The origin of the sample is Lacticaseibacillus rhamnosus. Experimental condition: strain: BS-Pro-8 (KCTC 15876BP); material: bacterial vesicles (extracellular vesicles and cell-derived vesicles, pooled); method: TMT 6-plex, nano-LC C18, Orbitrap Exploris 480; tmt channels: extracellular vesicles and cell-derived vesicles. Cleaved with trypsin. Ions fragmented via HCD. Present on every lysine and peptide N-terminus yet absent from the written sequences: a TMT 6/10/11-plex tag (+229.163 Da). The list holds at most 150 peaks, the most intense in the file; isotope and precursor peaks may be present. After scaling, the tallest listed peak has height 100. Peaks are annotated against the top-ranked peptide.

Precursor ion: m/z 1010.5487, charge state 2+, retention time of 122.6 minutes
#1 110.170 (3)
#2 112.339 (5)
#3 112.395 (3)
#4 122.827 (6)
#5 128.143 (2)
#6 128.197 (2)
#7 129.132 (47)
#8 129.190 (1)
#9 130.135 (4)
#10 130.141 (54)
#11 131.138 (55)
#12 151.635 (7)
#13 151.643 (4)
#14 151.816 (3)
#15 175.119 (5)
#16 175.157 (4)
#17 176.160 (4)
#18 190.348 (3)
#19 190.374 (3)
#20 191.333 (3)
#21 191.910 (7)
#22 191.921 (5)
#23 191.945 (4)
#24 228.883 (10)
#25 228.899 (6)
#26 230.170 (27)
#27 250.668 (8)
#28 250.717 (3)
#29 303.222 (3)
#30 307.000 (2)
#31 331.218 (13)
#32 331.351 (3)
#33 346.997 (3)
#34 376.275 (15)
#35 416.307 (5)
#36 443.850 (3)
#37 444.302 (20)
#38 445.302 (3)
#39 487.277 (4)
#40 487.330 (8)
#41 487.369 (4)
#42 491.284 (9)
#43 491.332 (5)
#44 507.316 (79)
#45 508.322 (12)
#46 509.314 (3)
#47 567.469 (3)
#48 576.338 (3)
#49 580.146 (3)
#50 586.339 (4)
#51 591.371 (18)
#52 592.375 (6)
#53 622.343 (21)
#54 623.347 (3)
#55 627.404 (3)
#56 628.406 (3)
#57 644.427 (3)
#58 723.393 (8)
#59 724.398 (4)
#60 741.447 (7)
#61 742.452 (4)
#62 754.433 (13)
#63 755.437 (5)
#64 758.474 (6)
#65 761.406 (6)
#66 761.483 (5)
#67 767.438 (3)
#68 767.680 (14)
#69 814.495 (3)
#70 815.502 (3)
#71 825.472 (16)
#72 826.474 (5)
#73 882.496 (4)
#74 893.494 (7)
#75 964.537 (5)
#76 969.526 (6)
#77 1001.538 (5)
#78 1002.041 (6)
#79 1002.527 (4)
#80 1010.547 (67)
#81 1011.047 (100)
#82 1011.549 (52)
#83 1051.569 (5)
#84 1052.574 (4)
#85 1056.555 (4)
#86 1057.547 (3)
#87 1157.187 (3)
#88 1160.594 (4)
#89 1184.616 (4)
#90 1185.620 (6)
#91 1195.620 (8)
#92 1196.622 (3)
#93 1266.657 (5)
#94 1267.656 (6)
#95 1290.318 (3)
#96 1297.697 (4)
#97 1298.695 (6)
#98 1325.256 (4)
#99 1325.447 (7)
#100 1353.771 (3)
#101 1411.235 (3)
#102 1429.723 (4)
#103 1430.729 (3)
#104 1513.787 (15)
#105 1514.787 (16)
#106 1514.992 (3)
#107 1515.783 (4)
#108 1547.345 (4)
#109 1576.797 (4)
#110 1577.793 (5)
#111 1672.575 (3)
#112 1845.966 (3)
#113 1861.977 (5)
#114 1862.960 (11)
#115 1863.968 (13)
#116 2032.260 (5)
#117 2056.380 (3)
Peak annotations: 376.275 y1 +K; 507.316 y2 +M; 622.343 y3 +N[+0.9840]; 723.393 y4 +T; 893.494 y6 +GI; 964.537 y7 +A; 1051.569 y8 +S; 1195.620 y10 +GS; 1266.657 y11 +A; 1429.723 y12 +Y; 1576.797 y13 +F; 331.218 b1 +T; 444.302 b2 +L; 591.371 b3 +F; 754.433 b4 +Y; 825.472 b5 +A; 882.496 b6 +G; 969.526 b7 +S; 1056.555 b8 +S; 1184.616 b10 +AG; 1297.697 b11 +I; 1513.787 b13 +TN[+0.9840]; 303.222 a1; 416.307 a2; 1001.538 precursor-H2O^2+; 1010.547 precursor^2+; 230.170 tag ion; 128.143 reporter; 129.132 reporter; 130.135 reporter; 130.141 reporter; 131.138 reporter; 445.302 b2 isotope; 508.322 y2 isotope; 592.375 b3 isotope; 623.347 y3 isotope; 724.398 y4 isotope; 755.437 b4 isotope; 826.474 b5 isotope; 1002.041 precursor-H2O^2+ isotope; 1011.047 precursor^2+ isotope; 1011.549 precursor^2+ 2nd isotope; 1052.574 y8 isotope; 1196.622 y10 isotope; 1267.656 y11 isotope; 1298.695 b11 isotope; 1430.729 y12 isotope; 1514.787 b13 isotope; 1515.783 b13 2nd isotope; 1577.793 y13 isotope
Possible sequences:
1. TLFYAGSSAGITN[+0.9840]MK 0.99
Mods: deamidation on N13; Precursor mass error: +3.8 ppm; Neutral mass: 2019.083 Da